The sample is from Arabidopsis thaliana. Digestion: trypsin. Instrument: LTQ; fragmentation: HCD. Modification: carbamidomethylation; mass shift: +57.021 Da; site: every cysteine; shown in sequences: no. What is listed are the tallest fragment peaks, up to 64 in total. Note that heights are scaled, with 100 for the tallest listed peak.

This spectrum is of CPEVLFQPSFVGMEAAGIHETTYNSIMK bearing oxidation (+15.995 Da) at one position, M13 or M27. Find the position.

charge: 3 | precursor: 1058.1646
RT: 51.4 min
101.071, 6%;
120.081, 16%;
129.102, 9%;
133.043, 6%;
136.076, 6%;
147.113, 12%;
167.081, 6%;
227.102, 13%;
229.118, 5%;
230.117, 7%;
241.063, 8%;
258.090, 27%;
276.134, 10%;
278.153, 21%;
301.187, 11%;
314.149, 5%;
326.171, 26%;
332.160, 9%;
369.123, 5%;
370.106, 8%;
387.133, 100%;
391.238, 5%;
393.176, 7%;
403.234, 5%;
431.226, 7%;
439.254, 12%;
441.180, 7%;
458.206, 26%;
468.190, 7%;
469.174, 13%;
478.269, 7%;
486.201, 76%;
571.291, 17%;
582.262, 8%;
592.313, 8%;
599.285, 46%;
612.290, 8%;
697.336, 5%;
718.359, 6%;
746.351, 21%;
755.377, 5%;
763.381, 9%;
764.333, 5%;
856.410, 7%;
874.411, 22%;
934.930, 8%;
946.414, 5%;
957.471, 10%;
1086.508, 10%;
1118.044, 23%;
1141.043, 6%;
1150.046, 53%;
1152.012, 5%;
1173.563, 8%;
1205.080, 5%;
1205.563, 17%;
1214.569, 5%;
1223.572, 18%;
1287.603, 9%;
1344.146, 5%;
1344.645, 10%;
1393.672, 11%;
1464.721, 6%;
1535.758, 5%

The peptide is CPEVLFQPSFVGM[Oxidation]EAAGIHETTYNSIMK, with the modification on M13. Modification at M13 explains y_2+ at 278.153, y_8+ at 957.471 and y_10+ at 1223.572; modification at M27 does not.

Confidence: 99%
Matched peaks: Q immonium 101.071, F immonium 120.081, y_1-H2O+ 129.102, a_1+ 133.043, Y immonium 136.076, y_1+ 147.113, internal PE 227.102, internal EV 229.118, b_2+ 258.090, internal FQ 276.134, y_2+ 278.153, internal PSF-H2O 314.149, internal PEV 326.171, internal PSF 332.160, b_3-H2O+ 369.123, b_3+ 387.133, y_3+ 391.238, internal PSFV 431.226, internal PEVL 439.254, a_4+ 458.206, b_4-H2O+ 468.190, y_4+ 478.269, b_4+ 486.201, a_5+ 571.291, y_5+ 592.313, b_5+ 599.285, y_10++ 612.290, y_12++ 697.336, a_6+ 718.359, b_6+ 746.351, y_6+ 755.377, b_7+ 874.411, y_17++ 934.930, y_8+ 957.471, y_9+ 1086.508, y_21-CH4SO++ 1118.044, y_21-H2O++ 1141.043, y_21++ 1150.046, b_10+ 1205.563, y_10+ 1223.572, y_23++ 1287.603, y_24++ 1344.146, y_24++ iso1 1344.645, y_12+ 1393.672, y_13+ 1464.721, y_14+ 1535.758